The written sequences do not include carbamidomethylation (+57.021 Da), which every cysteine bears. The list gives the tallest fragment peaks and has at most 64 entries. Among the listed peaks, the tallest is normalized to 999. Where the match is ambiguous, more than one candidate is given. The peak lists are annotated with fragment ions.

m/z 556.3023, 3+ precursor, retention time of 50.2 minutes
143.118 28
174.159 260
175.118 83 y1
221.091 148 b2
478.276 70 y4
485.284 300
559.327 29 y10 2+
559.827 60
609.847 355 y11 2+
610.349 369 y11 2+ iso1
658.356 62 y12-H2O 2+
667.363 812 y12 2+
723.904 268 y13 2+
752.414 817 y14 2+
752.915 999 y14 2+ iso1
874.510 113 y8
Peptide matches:
1) YGIDTSRPTVVFVGR, probability 99%
Modified residues: none
Molecular formula: C75H119N21O22
Calculated mass: 1665.8839 Da
Precursor error: +0.7 ppm
Share of listed intensity explained: 86%
Backbone bonds with an ion: 8 of 14
Observed mass: 1665.885 Da

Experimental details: Protein digestion was performed with trypsin. Source instrument: Q Exactive.